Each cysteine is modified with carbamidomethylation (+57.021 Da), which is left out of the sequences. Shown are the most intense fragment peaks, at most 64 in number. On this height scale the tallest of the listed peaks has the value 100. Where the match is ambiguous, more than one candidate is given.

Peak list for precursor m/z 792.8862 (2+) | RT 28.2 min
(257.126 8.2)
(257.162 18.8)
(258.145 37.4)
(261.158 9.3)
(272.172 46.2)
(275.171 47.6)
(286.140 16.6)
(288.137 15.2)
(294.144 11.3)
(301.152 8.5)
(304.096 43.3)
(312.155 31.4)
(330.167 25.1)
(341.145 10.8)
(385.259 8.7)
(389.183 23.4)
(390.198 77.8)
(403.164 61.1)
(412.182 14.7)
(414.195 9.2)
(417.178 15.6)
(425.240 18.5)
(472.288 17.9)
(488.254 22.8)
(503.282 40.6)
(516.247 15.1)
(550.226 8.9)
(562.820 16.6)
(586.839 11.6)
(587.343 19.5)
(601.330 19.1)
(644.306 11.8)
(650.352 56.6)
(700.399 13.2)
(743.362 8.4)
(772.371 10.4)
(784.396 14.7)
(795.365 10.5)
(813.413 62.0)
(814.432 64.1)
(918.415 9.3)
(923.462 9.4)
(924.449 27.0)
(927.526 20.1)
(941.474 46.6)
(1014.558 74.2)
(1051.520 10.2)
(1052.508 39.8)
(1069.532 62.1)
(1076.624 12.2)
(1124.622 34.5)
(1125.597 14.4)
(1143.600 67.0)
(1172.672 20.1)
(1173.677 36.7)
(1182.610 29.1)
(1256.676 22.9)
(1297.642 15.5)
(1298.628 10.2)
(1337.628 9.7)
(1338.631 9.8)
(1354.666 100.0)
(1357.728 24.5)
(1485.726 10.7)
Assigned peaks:
| m/z | ion |
|---|---|
| 275.171 | y2 +QK |
| 390.198 | y3 +D |
| 503.282 | y4 +I |
| 650.352 | y5 +F |
| 813.413 | y6 +Y |
| 941.474 | y7 +Q |
| 1069.532 | y8 +Q |
| 1182.610 | y9 +I |
| 1297.642 | y10 +D |
| 1354.666 | y11 +G |
| 743.362 | y12++ +M |
| 288.137 | b3 +VMG |
| 403.164 | b4 +D |
| 516.247 | b5 +I |
| 644.306 | b6 +Q |
| 772.371 | b7 +Q |
| 257.162 | y2-H2O |
| 258.145 | y2-NH3 |
| 923.462 | y7-H2O |
| 924.449 | y7-NH3 |
| 1051.520 | y8-H2O |
| 1052.508 | y8-NH3 |
| 1337.628 | y11-NH3 |
| 918.415 | b8-NH3 |
| 488.254 | a5 |
| 257.126 | internal QQ |
| 261.158 | internal FI |
| 286.140 | internal GDI |
| 304.096 | internal MGD |
| 414.195 | internal GDIQ |
| 417.178 | internal MGDI |
| 1338.631 | y11-NH3 iso1 |
Putative peptide: VMGDIQQYFIDQK
Chance of being right: 99%
Theoretical neutral mass: 1583.7654 Da; Error: -4.7 ppm; Share of listed intensity explained: 56%; Backbone bonds with an ion: 11 of 12; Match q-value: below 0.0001; Source protein: Fused isobutyryl-CoA mutase (icmF, A0A7Y4MQV6); Position in protein: 817-829; Organism: Myxococcus xanthus; Neutral mass: 1583.758 Da; Order not shown by the fragments: Q12-K13
Likely also present: EVTLESLNVESLPR (2+), giving y2 272.172, b3 330.167, y3 385.259, y4 472.288, y5 601.330, y6 700.399, y8 927.526, y9 1014.558, y10 1143.600, y11 1256.676, y12 1357.728

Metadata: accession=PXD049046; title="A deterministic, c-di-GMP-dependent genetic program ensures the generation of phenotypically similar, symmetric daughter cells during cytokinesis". Material from Myxococcus xanthus was analysed. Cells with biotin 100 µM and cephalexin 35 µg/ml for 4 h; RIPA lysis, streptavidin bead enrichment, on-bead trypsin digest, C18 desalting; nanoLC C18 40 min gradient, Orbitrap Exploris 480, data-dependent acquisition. Conditions of this sample: material: cells; treatment: biotin 100 µM and cephalexin 35 µg/ml; time: 4 h; medium: 1% CTT liquid medium; extract: streptavidin enrichment of biotinylated proteins, on-bead tryptic digest. Digested with trypsin. The spectra come from Orbitrap Exploris 480, and fragmentation was by HCD.